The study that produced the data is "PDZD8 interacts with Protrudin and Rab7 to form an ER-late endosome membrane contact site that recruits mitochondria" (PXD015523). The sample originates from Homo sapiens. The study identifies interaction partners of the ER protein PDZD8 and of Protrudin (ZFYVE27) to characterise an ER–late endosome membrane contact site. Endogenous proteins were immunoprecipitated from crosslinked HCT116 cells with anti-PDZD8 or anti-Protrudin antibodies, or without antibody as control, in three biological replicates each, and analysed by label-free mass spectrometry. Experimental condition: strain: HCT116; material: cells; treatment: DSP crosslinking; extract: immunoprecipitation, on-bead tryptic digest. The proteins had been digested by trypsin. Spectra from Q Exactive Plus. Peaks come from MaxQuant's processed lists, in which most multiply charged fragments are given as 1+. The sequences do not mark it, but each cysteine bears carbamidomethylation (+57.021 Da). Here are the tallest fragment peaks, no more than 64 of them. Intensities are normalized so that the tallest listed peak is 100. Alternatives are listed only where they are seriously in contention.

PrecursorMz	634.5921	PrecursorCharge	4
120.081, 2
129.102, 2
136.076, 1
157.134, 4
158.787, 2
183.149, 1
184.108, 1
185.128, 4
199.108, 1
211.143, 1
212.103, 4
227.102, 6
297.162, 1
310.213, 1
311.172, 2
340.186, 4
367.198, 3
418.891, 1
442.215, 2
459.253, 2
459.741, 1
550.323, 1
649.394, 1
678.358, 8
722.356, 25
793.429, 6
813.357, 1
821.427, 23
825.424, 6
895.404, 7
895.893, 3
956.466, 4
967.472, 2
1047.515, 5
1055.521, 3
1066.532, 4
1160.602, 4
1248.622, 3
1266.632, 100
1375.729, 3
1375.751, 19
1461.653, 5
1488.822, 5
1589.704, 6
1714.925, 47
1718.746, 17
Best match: GHRIEEVPELPLVVEDKVEGYK
Match confidence: strong
Next best: nothing close
Mods: none
Formula: C114H183N29O36
Calculated mass: 2534.3381 Da
Precursor mass error: +0.5 ppm
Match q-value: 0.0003
Protein: Large ribosomal subunit protein uL4 (RPL4, P36578)
Position in protein: 141-162
Peak annotations: y15 1714.925; b6 722.356; b7 821.427; y12 1375.751; a7 793.429; y13 1488.822; b9 1047.515; internal-PEL 340.186; y9 1066.532; b10 1160.602; y3 367.198; y1-H2O 129.102; y8 967.472; y12 3+ 459.253; b5 2+ 297.162; b8 2+ 459.741; internal-PLV 310.213; Imm-Y 136.076; internal-PELPLV 649.394; internal-PELPL 550.323